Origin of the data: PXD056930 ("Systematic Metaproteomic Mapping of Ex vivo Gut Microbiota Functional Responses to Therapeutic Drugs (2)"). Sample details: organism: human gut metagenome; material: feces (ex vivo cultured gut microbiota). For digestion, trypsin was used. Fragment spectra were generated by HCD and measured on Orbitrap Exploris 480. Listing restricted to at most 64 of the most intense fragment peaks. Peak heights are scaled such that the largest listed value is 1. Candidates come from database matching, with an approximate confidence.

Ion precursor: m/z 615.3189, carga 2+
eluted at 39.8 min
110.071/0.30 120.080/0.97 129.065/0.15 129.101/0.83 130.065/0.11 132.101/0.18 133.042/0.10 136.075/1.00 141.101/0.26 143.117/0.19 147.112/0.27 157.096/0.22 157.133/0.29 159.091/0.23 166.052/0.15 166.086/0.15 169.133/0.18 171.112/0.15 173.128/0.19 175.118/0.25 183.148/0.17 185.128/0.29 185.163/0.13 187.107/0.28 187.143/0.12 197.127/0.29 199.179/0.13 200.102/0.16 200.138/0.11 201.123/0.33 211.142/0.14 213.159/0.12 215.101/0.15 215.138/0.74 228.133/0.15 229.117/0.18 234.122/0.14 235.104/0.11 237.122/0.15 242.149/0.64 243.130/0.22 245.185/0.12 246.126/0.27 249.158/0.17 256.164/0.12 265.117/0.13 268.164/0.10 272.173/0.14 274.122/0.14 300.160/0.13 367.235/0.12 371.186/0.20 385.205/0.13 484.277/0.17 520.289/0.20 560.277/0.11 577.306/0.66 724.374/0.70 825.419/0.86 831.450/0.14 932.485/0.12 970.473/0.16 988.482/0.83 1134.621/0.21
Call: GAIYTFGPTFR, probability 99%
Theoretical neutral mass: 1228.6241 Da | Precursor mass error: -0.7 ppm | Share of listed intensity explained: 39% | Bonds covered: 7 of 10 | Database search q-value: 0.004
Interpreted peaks: y1 175.118, y4 520.289, y5 577.306, y6 724.374, y7 825.419, y8 988.482, b2 129.065, b3 242.149, y5-NH3 560.277, y8-H2O 970.473, immonium F 120.080, immonium Y 136.075